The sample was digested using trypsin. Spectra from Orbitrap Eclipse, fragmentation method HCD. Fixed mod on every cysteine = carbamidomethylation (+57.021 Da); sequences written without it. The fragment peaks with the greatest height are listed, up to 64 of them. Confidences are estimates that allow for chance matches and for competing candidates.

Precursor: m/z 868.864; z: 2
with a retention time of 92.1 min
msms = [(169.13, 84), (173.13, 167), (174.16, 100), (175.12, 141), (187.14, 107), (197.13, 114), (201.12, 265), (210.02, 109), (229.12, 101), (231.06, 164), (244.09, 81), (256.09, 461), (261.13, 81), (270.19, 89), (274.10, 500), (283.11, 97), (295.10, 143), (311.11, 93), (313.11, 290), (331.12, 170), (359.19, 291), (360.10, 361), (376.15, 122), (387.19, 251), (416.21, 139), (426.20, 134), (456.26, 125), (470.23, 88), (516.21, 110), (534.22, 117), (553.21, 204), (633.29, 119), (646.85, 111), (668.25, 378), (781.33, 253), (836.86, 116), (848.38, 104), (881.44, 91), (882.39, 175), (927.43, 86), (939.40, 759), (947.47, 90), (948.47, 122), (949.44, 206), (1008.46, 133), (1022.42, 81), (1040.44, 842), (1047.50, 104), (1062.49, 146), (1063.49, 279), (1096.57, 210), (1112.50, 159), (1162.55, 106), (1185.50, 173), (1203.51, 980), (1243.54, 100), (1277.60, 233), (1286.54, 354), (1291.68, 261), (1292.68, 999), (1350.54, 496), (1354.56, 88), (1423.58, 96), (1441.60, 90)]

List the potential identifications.
GTDIM[+15.9949]YTGTIDCW[+31.9898]R (prob. 0.90)

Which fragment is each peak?
y1 at 175.12; DI-CO internal at 201.12; DI internal at 229.12; b3-H2O at 256.09; IM[+15.9949] internal at 261.13; b3 at 274.10; M[+15.9949]Y-CO internal at 283.11; M[+15.9949]Y internal at 311.11; a4 at 359.19; y2-NH3 at 376.15; b4 at 387.19; b5-CH4SO at 470.23; b5-H2O at 516.21; b5 at 534.22; y3 at 553.21; b6-CH4SO at 633.29; y4 at 668.25; y5 at 781.33; precursor-CH4SO^2 at 836.86; y6 at 882.39; y7 at 939.40; y8-H2O at 1022.42; y8 at 1040.44; y9-H2O at 1185.50; y9 at 1203.51; y10-CH4SO at 1286.54; y10 at 1350.54

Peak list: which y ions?
y1, y3, y4, y5, y6, y7, y8, y9 and y10.

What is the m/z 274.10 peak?
The peak at m/z 274.10 is b3: the first 3 residues (GTD), charge 1+.